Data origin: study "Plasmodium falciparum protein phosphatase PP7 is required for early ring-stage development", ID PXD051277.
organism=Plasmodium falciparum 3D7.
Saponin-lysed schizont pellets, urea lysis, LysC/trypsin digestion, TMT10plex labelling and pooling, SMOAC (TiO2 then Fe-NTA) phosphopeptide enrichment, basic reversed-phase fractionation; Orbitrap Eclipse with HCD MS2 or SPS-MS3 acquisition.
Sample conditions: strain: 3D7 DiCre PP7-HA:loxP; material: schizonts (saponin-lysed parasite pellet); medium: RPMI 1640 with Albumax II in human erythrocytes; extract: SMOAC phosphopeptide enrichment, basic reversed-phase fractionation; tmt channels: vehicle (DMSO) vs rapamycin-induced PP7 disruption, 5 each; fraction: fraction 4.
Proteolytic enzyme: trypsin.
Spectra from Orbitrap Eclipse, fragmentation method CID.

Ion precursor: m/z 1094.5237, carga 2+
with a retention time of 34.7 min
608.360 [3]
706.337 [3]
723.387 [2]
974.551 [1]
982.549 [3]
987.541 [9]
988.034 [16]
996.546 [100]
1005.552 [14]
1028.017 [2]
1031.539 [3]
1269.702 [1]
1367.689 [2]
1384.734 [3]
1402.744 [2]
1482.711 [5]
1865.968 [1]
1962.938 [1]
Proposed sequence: [+229.1629]-NNK[+229.1629]NS[+79.9663]RDDS[+79.9663]YK[+229.1629] (possible)
Measured neutral mass: 2187.033 Da
Marked peaks: y3 +S[+79.9663]YK[+229.1629] at 706.337; b7 at 1367.689; b8 +D at 1482.711; y3-H3PO4 at 608.360; y4-H3PO4 at 723.387; b7-H3PO4 at 1269.702; b8-H3PO4 at 1384.734